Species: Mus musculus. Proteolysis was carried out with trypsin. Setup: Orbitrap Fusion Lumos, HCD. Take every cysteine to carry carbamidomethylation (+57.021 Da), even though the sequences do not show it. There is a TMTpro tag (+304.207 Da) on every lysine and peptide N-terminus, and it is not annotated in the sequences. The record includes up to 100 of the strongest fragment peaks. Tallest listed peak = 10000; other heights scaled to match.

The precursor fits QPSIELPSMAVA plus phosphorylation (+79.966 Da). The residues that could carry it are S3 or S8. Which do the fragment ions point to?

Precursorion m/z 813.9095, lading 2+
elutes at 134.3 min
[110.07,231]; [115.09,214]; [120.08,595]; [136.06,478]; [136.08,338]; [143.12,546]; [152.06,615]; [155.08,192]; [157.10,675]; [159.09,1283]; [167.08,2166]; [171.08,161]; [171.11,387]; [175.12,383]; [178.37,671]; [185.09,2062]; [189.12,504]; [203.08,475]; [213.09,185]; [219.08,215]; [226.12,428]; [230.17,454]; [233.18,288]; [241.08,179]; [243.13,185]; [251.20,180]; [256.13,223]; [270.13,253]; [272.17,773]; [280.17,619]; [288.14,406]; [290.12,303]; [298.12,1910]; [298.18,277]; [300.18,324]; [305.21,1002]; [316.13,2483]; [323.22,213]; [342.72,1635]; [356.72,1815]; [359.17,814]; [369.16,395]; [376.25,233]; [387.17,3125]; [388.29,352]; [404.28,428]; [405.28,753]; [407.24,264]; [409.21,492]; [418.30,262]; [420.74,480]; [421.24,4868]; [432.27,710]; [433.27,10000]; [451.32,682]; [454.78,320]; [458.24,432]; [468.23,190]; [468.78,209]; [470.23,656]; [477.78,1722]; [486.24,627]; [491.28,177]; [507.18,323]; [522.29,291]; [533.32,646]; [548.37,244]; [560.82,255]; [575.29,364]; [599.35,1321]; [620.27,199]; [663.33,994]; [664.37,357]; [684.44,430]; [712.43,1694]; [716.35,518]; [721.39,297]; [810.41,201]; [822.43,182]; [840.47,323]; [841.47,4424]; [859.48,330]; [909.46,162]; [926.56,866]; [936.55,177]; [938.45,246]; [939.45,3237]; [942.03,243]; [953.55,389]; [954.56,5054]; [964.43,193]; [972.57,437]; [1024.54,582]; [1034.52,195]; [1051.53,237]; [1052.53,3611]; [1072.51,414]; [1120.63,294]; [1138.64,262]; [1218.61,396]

With the modification at S3, the peptide reads QPS(ph)IELPSMAVA. y6 at 575.29, b5 at 939.45 and b6 at 1052.53: consistent with S3, not with S8.

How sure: secure
Annotation: 171.11 -> y2-H2O, 189.12 -> y2, 280.17 -> LPS-H2O internal, 290.12 -> SMA internal, 298.12 -> PSM-H2O internal, 298.18 -> LPS internal, 305.21 -> whole tag, 316.13 -> PSM internal, 387.17 -> PSMA internal, 405.28 -> a1, 433.27 -> b1, 486.24 -> PSMAV internal, 507.18 -> PS(ph)IE internal, 575.29 -> y6, 599.35 -> b3-H3PO4, 620.27 -> PS(ph)IEL internal, 712.43 -> b4-H3PO4, 810.41 -> b4, 841.47 -> b5-H3PO4, 939.45 -> b5, 954.56 -> b6-H3PO4, 1024.54 -> a6, 1034.52 -> b6-H2O, 1052.53 -> b6, 1138.64 -> b8-H3PO4, 1218.61 -> b8-H2O